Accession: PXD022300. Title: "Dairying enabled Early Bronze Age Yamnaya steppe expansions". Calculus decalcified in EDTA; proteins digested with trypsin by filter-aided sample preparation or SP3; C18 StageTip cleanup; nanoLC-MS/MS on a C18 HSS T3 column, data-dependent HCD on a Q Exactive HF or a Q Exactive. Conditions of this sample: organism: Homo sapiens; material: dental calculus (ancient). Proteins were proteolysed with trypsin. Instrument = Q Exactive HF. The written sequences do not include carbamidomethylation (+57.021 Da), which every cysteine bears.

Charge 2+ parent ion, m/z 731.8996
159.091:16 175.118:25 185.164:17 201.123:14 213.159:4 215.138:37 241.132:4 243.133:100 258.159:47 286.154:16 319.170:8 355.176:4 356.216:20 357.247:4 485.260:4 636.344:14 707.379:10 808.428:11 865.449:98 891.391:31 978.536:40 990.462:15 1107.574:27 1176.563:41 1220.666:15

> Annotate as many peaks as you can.
y1 = 175.118 | y6 = 636.344 | y7 = 707.379 | y8 = 808.428 | y9 = 865.449 | y10 = 978.536 | y11 = 1107.574 | y12 = 1220.666 | b2 = 243.133 | b3 = 356.216 | b4 = 485.260 | y3-NH3 = 286.154 | a2 = 215.138

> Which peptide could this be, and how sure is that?
IELELGTAAVYAGR 99%
Apparently also in the isolation window: WVSVVSWSPDGSR [z=2] - y3 = 319.170 | y8 = 891.391 | y9 = 990.462 | y11 = 1176.563